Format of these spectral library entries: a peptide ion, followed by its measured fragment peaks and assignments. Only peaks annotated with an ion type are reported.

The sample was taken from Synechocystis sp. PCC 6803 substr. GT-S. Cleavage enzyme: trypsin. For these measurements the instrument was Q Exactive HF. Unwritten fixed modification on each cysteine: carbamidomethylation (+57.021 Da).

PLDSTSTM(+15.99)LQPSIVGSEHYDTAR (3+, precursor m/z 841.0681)
1) 1431.687, 100.0 <y13>
2) 716.347, 65.0 <y13²⁺>
3) 1035.448, 64.9 <y9>
4) 1134.517, 43.3 <y10>
5) 183.149, 41.6 <a2>
6) 326.171, 31.4 <b3>
7) 1090.509, 31.0 <b10>
8) 211.144, 22.5 <b2>
9) 962.455, 20.3 <b9>
10) 762.351, 20.1 <y6>
11) 771.866, 19.7 <y14-NH3²⁺>
12) 849.362, 18.9 <b8>
13) 347.203, 18.1 <y3>
14) 518.229, 17.3 <y9²⁺>
15) 567.762, 16.7 <y10²⁺>
16) 1156.026, 16.4 <y21²⁺>
17) 625.296, 14.4 <y5>
18) 978.428, 13.7 <y8>
19) 1247.604, 13.6 <y11>
20) 1004.468, 13.0 <y18²⁺>
21) 1099.012, 12.8 <y20²⁺ isotope>
22) 413.202, 12.8 <b4>
23) 514.252, 12.0 <b5>
24) 835.394, 11.8 <parent-NH3³⁺>
25) 496.242, 11.2 <b5-H2O>
26) 819.737, 11.1 <parent-CH4SO³⁺>
27) 242.150, 10.4 <LQ internal>
28) 490.237, 10.2 <TM(+15.99)LQ internal>
29) 771.369, 8.7 <y14-H2O²⁺>
30) 1334.626, 8.5 <y12>
31) 1098.519, 8.3 <y20²⁺>
Confidence: almost certain